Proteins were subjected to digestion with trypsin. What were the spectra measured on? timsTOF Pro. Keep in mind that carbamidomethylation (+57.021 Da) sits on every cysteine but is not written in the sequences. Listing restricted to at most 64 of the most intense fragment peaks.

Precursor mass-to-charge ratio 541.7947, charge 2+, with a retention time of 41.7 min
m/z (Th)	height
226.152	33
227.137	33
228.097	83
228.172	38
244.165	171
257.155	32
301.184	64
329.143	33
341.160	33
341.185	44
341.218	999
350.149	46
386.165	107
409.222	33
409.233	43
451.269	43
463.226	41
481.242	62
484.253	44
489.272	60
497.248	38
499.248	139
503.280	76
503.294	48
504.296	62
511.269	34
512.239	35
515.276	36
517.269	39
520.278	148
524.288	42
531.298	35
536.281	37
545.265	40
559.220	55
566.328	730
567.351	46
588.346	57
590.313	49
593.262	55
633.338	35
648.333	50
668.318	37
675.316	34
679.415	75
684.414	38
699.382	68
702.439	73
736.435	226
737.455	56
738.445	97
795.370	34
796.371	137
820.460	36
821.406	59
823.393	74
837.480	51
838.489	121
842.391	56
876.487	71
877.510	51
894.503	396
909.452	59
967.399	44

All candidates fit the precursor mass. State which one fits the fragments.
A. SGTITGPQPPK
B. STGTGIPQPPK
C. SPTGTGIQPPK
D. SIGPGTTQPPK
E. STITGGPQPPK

Option B, STGTGIPQPPK.

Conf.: 0.99
Peak assignments:
  227.137 y2-NH3+
  228.097 b3-H2O+
  244.165 y2+
  329.143 b4-H2O+
  341.218 y3+
  386.165 b5-H2O+
  451.269 y4-H2O+
  489.272 y10-H2O++
  499.248 b6-H2O+
  566.328 y5+
  679.415 y6+
  736.435 y7+
  820.460 y8-NH3+
  837.480 y8+
  876.487 y9-H2O+
  894.503 y9+